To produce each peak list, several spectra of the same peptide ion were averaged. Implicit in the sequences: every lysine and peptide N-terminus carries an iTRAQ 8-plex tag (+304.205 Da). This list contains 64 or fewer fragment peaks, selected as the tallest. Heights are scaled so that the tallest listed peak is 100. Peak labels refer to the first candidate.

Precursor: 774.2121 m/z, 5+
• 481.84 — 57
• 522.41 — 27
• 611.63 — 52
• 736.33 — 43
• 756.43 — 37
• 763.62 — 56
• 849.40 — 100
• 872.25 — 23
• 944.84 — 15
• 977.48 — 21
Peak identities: [(481.84, "b6^2+"), (522.41, "y2"), (611.63, "y9^2+"), (736.33, "b4"), (849.40, "b5")]
Putative peptide: GFNLILSGEFDSLPEQAFYLVGNIDEATAK
ID confidence: 0.60
Not ruled out: something unlisted (confidence 0.40)

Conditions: Source species: Arabidopsis thaliana. Note that fragmentation was by CID. Fragment tolerance: 0.5 m/z.